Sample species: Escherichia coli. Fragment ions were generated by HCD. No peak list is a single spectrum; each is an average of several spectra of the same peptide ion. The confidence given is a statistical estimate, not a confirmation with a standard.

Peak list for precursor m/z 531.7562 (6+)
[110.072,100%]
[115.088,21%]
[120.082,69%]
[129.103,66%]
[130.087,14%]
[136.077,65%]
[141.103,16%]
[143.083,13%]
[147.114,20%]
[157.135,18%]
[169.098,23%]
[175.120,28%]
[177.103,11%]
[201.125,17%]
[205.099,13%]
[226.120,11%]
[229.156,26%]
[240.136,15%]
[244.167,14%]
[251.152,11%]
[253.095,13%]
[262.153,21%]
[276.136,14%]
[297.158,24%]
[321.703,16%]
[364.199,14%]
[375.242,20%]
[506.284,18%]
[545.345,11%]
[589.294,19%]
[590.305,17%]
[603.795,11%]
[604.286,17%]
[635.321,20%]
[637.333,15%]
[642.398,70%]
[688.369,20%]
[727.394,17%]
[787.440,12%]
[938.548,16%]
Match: QPRPGEVHGEHYFFVNHDEFKEMISR
Estimated confidence: 90%
Monoisotopic mass: 3184.4937 Da; Intensity explained: 44%; Bonds covered: 7 of 25; Protein: Guanylate kinase (gmk, P60546); Taxon: Escherichia coli; Order not fixed by the main ion series: Q1-P2, R3-P4, G5-K21
Labelled peaks: immonium H 110.072; immonium F 120.082; immonium Y 136.077; y1 175.120; IS internal 201.125; b2 226.120; b4^2 240.136; HD internal 253.095; y2 262.153; y3 375.242; y4 506.284; b11-H2O^2 603.795; b11-NH3^2 604.286; y5 635.321